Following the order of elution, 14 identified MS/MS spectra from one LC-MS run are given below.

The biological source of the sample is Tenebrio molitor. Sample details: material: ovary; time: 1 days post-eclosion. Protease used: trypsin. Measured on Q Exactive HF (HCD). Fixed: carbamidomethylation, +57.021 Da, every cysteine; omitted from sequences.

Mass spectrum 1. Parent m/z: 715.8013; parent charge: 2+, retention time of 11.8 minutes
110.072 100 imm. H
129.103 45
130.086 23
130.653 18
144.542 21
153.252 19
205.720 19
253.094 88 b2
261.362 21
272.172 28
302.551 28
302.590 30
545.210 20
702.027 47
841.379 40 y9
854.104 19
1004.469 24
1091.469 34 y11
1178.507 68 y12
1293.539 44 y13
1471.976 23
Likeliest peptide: HDSSYGGYGSSASR
Certainty: 0.90
Bond coverage: 4 of 13
Residues the ladder does not order: S4-Y5, G6-R14

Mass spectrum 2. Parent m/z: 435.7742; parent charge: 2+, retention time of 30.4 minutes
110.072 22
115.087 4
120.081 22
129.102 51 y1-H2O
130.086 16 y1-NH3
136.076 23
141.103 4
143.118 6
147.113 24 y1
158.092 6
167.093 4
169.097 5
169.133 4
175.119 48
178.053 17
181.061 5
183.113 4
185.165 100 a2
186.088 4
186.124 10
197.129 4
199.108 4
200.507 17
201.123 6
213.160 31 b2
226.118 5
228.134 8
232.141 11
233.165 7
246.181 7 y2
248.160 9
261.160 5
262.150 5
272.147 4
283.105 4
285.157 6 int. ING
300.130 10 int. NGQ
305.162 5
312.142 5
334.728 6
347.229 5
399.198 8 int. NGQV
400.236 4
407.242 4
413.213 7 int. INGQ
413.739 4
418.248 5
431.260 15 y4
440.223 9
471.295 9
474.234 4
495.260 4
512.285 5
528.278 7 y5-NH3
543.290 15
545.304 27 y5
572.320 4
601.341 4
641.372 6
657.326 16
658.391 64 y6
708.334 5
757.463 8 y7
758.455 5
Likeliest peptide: LVINGQVK
Certainty: 0.99
Bond coverage: 6 of 7
Residues the ladder does not order: G5-Q6

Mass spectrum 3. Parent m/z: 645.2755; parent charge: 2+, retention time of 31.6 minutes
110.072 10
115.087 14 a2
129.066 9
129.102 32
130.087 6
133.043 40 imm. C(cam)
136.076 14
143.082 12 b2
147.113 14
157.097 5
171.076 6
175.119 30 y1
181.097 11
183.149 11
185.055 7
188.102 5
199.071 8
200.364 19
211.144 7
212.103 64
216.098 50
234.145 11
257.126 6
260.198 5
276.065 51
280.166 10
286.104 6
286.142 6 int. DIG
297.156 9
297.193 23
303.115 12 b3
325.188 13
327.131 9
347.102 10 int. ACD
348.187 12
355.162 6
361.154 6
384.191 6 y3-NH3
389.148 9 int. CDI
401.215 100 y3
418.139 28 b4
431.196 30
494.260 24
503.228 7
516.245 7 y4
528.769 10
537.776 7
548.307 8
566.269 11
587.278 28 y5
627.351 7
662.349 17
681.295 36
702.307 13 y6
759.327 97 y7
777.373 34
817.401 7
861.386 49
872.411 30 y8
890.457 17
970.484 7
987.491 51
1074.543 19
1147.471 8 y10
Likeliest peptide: AACDIGDADPER
Certainty: 0.99
Bond coverage: 9 of 11
Residues the ladder does not order: P10-E11
Probably co-isolated: TNSPIDNSLNSK (2+, m/z 645.32): y1 147.113, b2 216.098, y2 234.145, y3 348.187, y5 548.307, y6 662.349, y7 777.373, y8 890.457, y10 1074.543

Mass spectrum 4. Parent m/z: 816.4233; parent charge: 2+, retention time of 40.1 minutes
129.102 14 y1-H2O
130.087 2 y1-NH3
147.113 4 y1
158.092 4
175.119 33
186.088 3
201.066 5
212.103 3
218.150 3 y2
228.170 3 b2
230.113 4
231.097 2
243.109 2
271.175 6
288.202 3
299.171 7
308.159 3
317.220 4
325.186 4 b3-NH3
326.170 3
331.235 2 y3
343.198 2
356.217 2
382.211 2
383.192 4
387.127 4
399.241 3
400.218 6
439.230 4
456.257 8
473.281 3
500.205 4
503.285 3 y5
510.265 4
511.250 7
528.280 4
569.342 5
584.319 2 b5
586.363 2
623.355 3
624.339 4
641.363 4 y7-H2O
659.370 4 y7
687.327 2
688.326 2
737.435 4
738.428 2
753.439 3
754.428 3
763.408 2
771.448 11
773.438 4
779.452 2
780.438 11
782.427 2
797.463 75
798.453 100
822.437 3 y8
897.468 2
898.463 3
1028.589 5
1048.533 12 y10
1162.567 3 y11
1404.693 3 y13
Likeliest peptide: VKNQNPEYGVGDIAK
Certainty: 0.90
Bond coverage: 9 of 14
Residues the ladder does not order: V1-K2, N3-Q4, P6-E7, G9-V10, G11-D12

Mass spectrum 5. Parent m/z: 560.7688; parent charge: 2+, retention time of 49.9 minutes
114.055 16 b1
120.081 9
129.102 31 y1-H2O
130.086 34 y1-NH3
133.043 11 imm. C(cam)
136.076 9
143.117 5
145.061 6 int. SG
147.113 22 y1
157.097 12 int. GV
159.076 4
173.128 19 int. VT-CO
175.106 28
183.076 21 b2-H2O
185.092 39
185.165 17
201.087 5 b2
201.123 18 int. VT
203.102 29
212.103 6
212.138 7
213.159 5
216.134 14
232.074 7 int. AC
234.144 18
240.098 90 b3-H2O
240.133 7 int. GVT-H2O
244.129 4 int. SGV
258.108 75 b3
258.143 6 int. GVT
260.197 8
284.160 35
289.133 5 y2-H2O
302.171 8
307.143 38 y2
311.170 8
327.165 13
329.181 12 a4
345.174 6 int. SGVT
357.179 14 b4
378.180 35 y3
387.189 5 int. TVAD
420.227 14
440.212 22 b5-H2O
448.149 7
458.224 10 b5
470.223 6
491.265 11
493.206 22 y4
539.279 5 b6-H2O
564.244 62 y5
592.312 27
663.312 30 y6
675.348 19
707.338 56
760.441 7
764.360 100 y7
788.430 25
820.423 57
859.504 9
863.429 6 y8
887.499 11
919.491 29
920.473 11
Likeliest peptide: [Acetyl]-ASGVTVADACK
Certainty: 0.99
Bond coverage: 10 of 10
Residues the ladder does not order: none
Probably co-isolated: TTVIDTACIK (2+, m/z 561.30): b2 203.102, y2 260.197, b3 302.171, y3 420.227, y4 491.265, y5 592.312, y6 707.338, y7 820.423, y8 919.491

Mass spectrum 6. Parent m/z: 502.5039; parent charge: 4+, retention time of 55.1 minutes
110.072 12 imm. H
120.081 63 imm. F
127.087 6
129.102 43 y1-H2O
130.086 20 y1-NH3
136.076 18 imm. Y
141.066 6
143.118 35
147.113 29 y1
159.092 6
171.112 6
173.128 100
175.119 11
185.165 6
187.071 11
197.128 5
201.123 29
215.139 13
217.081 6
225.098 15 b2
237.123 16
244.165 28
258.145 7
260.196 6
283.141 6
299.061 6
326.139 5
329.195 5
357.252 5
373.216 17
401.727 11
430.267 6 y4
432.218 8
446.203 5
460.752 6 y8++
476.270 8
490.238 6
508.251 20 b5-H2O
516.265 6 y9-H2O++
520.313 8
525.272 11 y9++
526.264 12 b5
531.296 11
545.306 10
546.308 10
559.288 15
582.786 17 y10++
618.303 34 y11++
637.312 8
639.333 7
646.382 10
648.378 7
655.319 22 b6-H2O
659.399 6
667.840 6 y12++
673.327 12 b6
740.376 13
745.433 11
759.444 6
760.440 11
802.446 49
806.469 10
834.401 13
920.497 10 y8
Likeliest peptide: SHTVTFVADENGYRPSVK
Certainty: 0.99
Bond coverage: 9 of 17
Residues the ladder does not order: S1-H2, T3-T5, N11-R14, P15-V17

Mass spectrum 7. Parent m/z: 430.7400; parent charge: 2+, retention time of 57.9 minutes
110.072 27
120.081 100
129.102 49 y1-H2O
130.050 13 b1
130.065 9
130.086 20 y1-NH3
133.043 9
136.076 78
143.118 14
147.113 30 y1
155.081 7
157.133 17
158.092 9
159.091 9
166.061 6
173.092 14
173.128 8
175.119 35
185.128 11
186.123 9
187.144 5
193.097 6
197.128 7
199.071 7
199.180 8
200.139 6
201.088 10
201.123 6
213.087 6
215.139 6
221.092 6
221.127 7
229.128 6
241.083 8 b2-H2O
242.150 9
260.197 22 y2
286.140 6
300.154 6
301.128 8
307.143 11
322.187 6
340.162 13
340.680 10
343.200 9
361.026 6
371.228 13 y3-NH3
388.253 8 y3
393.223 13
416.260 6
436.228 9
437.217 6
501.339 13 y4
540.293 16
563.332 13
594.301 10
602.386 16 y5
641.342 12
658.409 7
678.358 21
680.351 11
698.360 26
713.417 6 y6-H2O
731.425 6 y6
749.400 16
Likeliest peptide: [Acetyl]-SETLQLK
Certainty: 0.99
Bond coverage: 6 of 6
Residues the ladder does not order: none

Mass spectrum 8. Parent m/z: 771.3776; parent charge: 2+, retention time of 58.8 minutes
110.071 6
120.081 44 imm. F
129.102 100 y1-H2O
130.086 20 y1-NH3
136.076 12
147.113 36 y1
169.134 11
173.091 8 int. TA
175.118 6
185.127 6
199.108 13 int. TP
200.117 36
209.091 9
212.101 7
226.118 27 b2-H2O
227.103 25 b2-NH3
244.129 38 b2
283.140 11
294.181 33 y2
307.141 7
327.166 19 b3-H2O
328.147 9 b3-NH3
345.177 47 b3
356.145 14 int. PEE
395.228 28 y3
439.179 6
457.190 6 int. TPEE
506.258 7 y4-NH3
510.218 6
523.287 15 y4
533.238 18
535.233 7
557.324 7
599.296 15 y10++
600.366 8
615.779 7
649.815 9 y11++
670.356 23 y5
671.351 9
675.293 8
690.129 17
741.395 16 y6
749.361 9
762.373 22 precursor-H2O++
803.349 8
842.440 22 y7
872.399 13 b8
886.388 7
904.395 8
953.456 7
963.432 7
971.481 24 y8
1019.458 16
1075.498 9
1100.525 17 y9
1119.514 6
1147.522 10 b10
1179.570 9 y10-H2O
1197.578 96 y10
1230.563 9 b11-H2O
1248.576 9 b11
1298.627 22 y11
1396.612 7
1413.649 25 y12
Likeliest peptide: KDTPEETAFQTFK
Certainty: 0.99
Bond coverage: 12 of 12
Residues the ladder does not order: none

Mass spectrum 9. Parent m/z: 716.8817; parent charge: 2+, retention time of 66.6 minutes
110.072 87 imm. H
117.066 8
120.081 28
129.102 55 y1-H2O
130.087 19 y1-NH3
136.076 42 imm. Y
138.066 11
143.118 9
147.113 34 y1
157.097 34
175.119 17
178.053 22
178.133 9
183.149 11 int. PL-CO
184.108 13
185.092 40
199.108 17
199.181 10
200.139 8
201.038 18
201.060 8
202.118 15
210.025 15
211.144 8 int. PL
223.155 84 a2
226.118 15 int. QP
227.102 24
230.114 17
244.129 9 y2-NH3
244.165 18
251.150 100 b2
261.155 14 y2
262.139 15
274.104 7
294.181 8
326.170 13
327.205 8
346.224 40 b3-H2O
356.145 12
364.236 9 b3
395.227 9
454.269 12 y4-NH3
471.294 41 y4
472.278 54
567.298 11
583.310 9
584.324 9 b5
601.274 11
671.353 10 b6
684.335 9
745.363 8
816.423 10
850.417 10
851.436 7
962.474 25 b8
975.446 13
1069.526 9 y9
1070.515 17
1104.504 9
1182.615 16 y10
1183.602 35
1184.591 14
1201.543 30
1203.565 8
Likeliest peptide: HLLGYSYQPLNK
Certainty: 0.99
Bond coverage: 7 of 11
Residues the ladder does not order: H1-L2, G4-Y5, Y7-Q8, P9-L10

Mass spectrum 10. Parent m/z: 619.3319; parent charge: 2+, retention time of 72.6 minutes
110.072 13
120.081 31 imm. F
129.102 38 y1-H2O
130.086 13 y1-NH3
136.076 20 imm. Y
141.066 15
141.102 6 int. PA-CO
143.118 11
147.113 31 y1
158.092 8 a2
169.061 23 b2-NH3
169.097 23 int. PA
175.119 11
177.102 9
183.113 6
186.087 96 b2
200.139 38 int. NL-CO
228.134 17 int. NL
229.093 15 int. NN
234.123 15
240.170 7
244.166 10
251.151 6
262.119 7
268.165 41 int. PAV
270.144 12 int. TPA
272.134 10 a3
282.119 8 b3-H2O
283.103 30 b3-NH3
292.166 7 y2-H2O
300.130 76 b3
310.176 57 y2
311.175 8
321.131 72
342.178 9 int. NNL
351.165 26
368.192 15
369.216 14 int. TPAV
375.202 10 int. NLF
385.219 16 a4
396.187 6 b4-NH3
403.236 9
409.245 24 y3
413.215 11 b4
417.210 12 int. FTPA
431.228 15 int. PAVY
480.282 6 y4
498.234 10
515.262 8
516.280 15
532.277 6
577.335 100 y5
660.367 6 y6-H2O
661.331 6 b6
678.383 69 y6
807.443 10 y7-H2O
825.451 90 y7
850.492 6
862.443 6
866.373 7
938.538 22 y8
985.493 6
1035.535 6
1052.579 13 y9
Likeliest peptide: ANNLFTPAVYK
Certainty: 0.99
Bond coverage: 9 of 10
Residues the ladder does not order: A1-N2

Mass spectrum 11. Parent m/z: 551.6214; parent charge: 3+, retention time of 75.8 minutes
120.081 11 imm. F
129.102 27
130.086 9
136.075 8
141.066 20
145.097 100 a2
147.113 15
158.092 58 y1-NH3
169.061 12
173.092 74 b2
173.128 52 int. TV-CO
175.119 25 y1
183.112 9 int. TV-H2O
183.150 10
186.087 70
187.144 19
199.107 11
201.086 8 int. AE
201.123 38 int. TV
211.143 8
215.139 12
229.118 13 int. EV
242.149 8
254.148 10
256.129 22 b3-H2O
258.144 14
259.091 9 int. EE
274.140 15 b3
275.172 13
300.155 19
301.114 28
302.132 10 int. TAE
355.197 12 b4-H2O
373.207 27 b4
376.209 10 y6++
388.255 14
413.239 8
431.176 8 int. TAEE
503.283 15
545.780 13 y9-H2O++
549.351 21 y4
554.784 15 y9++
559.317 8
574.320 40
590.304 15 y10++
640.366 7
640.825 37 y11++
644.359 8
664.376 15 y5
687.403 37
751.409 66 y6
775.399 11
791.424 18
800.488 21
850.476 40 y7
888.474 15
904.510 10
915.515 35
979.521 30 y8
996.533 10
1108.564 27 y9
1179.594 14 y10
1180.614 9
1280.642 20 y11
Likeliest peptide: TATVTAEEVSDFVKR
Certainty: 0.99
Bond coverage: 11 of 14
Residues the ladder does not order: T1-A2, F12-K14
Probably co-isolated: NADLLADLQK (2+, m/z 550.80): y1 147.113, b2 186.087, y2 275.172, b3 301.114, y3 388.255, y4 503.283, y5 574.320, y6 687.403, y7 800.488, y8 915.515

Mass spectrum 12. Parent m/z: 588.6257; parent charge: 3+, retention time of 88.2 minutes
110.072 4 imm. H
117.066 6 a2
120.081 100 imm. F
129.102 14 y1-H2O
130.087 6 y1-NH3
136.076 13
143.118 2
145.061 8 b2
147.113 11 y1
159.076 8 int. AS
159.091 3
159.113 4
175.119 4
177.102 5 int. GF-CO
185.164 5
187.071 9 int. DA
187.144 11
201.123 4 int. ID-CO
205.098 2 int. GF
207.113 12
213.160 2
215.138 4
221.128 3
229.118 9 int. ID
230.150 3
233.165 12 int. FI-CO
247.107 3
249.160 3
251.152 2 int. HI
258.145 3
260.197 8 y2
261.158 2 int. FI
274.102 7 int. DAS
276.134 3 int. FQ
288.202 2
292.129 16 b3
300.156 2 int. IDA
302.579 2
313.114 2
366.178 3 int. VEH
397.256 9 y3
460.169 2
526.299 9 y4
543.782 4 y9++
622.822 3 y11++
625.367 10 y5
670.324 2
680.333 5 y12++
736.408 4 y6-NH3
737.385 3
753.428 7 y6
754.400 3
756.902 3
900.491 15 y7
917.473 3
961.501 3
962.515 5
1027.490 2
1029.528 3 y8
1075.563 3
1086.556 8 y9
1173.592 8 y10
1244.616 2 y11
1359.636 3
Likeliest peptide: SGFIDASGEFQVEHIK
Certainty: 0.99
Bond coverage: 14 of 15
Residues the ladder does not order: S1-G2

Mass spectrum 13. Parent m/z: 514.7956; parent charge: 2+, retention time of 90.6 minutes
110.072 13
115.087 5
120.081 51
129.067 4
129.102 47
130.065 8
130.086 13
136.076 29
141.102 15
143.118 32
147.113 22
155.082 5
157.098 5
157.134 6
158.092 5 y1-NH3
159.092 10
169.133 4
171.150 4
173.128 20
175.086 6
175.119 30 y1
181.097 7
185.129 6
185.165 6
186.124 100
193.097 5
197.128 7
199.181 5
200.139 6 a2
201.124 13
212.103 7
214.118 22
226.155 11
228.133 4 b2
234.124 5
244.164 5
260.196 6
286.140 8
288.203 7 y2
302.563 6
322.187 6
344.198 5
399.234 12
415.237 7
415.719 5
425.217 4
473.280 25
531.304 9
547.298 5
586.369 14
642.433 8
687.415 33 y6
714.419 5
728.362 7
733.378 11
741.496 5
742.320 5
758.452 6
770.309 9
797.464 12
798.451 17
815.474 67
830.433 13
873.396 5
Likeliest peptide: NLNQLTGLR
Certainty: 0.90
Bond coverage: 4 of 8
Residues the ladder does not order: N1-L2, Q4-G7

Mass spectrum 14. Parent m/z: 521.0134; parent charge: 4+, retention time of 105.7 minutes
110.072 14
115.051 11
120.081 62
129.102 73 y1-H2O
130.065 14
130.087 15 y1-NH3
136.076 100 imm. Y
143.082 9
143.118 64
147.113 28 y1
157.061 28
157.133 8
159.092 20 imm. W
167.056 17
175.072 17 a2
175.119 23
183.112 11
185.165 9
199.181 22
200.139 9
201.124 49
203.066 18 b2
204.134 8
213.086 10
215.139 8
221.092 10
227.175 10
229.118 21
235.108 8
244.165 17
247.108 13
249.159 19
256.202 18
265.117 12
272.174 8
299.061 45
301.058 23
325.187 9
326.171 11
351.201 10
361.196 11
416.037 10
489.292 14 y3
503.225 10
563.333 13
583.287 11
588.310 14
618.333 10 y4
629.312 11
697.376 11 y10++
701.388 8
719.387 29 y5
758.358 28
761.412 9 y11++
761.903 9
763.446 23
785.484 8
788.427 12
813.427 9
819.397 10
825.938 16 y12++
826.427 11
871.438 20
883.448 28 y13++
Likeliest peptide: SDLDEQLREYITEWRK
Certainty: 0.99
Bond coverage: 9 of 15
Residues the ladder does not order: S1-D2, L7-I11, W14-R15